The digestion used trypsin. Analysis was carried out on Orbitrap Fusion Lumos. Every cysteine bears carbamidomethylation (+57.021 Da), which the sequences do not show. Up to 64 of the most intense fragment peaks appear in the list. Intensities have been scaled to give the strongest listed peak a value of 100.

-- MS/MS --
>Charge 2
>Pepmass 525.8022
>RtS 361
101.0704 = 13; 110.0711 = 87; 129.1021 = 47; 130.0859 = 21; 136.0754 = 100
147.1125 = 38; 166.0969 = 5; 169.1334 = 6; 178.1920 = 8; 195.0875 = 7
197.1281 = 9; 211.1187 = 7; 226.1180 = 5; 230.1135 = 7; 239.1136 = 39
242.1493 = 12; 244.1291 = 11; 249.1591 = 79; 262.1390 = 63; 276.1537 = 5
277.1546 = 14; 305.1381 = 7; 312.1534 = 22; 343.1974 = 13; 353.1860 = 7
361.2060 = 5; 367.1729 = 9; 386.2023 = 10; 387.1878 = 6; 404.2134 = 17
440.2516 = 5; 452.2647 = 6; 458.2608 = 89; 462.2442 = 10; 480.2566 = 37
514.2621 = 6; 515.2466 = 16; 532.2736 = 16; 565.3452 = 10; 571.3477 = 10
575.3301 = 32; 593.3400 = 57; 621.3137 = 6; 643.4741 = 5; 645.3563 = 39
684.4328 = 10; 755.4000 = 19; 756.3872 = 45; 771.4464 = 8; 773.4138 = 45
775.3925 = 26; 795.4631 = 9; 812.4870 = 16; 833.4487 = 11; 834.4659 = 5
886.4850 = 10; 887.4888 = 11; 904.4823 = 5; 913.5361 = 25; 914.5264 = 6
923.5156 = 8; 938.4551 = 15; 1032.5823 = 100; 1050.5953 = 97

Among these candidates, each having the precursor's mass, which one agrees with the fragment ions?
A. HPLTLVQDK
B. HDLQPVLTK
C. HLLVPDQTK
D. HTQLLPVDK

D, peptide HTQLLPVDK.

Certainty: 0.99
Peak assignments:
mz,ion
101.0704,Imm-Q
110.0711,Imm-H
129.1021,y1-H2O
130.0859,y1-NH3
147.1125,y1
169.1334,internal PV-CO
197.1281,internal PV
211.1187,a2
230.1135,internal TQ
239.1136,b2
242.1493,internal QL
244.1291,y2-H2O
262.1390,y2
312.1534,internal PVD
343.1974,y3-H2O
361.2060,y3
367.1729,b3
440.2516,y4-H2O
452.2647,a4
458.2608,y4
462.2442,b4-H2O
480.2566,b4
565.3452,a5
571.3477,y5
575.3301,b5-H2O
593.3400,b5
684.4328,y6
771.4464,b7-H2O
795.4631,y7-NH3
812.4870,y7
886.4850,b8-H2O
887.4888,b8-H2O+i
904.4823,b8
913.5361,y8
1050.5953,precursor